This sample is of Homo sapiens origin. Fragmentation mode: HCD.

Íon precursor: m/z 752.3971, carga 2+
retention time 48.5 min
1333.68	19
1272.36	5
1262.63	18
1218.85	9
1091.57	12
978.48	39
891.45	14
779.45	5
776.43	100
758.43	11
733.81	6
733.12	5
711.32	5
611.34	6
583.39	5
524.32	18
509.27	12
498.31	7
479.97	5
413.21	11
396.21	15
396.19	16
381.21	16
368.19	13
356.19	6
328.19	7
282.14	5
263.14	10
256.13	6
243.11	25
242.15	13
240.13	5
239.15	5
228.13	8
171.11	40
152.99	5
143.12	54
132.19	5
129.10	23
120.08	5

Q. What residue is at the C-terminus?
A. Phenylalanine, written F.

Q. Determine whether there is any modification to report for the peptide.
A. Nope.

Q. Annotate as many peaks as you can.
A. 776.43 = y7 | 143.12 = a2 | 171.11 = b2 | 978.48 = y9 | 243.11 = int. AGN | 1333.68 = y13 | 1262.63 = y12 | 524.32 = int. PGLQK | 381.21 = y3 | 891.45 = y8 | 242.15 = b3 | 1091.57 = y10 | 509.27 = y4 | 413.21 = b5 | 228.13 = int. NI | 611.34 = int. PGLQKS | 356.19 = int. AGNI | 120.08 = imm F | 711.32 = b8-NH3

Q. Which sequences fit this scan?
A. AVAGNISDPGLQKSF
Match probability: 90%

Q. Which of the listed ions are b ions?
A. b2, b3 and b5.